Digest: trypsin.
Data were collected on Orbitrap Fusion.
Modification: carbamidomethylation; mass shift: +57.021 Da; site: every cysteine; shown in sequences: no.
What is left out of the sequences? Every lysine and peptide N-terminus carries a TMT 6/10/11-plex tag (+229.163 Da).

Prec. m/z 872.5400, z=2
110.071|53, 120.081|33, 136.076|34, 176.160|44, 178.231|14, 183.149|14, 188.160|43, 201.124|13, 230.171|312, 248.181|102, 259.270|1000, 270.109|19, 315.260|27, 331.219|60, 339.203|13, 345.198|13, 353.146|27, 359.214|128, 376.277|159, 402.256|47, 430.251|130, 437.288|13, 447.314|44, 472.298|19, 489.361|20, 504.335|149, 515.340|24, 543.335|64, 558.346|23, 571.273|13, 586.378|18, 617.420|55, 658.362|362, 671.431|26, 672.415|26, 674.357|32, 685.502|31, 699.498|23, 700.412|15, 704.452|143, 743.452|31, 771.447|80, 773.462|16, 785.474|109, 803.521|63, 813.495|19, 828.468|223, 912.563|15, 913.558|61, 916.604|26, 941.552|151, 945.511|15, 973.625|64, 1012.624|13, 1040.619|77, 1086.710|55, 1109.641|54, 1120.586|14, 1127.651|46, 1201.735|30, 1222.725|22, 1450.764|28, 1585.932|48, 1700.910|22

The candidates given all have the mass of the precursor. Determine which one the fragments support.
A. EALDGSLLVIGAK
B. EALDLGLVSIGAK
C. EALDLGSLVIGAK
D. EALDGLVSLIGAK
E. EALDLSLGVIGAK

B

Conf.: 90%
Assignments: 658.362 [b4], 230.171 [intact tag], 828.468 [b6], 376.277 [y1], 941.552 [b7], 504.335 [y3], 704.452 [y5], 430.251 [b2], 359.214 [b1], 771.447 [b5], 1040.619 [b8], 543.335 [b3], 973.625 [y8], 803.521 [y6], 913.558 [a7], 331.219 [a1], 617.420 [y4], 1086.710 [y9], 1109.641 [b9-18], 1127.651 [b9], 447.314 [y2], 743.452 [a5], 1201.735 [y10], 916.604 [y7], 515.340 [a3], 1222.725 [b10-18], 201.124 [internal SI], 1012.624 [a8]